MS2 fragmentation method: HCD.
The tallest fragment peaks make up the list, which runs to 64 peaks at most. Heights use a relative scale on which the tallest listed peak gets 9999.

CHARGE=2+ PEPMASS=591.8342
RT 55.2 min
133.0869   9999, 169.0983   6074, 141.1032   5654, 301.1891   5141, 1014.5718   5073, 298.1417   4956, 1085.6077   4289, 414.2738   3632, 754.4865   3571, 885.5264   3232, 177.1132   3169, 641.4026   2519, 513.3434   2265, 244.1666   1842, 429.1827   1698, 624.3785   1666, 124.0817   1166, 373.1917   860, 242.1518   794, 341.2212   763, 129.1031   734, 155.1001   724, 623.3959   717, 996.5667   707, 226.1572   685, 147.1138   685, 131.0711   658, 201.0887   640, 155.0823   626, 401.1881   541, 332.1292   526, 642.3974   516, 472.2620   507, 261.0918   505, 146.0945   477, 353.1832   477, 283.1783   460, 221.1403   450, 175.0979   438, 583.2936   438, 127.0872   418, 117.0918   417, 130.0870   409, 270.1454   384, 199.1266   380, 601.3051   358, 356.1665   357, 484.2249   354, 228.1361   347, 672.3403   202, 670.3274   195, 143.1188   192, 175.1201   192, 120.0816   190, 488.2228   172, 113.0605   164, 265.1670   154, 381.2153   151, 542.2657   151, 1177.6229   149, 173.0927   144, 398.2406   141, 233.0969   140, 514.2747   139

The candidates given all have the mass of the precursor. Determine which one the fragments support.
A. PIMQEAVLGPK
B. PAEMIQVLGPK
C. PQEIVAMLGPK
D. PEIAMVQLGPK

PAEMIQVLGPK (B).

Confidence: 99%
Fragment annotation:
int(GP-CO)	127.0872
y1-H2O	129.1031
y1-NH3	130.0870
a2	141.1032
y1	147.1138
int(GP)	155.0823
b2	169.0983
int(AE-CO)	173.0927
int(AE)	201.0887
y2-H2O	226.1572
int(QV)	228.1361
int(EM-CO)	233.0969
int(IQ)	242.1518
y2	244.1666
int(EM)	261.0918
a3	270.1454
y3-H2O	283.1783
b3	298.1417
y3	301.1891
int(AEM)	332.1292
int(IQV)	341.2212
int(MIQ)	373.1917
int(QVLG)	398.2406
a4	401.1881
y4	414.2738
b4	429.1827
int(MIQV)	472.2620
y5	513.3434
a5	514.2747
b5	542.2657
y6-NH3	624.3785
y6	641.4026
b6	670.3274
y7	754.4865
y8	885.5264
y9-H2O	996.5667
y9	1014.5718
y10	1085.6077